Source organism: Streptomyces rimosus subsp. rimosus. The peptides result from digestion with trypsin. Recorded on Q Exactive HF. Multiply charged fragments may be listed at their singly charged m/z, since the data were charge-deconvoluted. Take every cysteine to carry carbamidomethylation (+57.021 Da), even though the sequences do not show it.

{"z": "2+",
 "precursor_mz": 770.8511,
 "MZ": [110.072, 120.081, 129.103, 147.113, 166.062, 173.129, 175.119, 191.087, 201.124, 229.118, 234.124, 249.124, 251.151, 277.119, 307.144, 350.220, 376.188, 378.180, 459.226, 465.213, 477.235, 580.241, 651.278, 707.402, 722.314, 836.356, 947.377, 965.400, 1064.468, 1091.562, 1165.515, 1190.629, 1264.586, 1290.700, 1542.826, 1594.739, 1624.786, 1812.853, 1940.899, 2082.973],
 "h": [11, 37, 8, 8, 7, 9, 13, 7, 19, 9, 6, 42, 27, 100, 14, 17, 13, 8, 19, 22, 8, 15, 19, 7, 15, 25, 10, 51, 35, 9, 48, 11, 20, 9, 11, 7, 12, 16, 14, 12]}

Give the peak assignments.
120.081 is F immonium; 129.103 is y1-18; 147.113 is y1; 173.129 is int. VT-28; 201.124 is int. VT; 229.118 is int. EV; 249.124 is a2; 277.119 is b2; 307.144 is y2; 376.188 is b3; 378.180 is y3; 459.226 is b4-18; 465.213 is y4; 477.235 is b4; 580.241 is y5; 651.278 is y6; 722.314 is y7; 836.356 is y8; 965.400 is y9; 1064.468 is y10; 1165.515 is y11; 1264.586 is y12

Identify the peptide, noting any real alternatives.
* FEVTVENAADSACK (almost certain)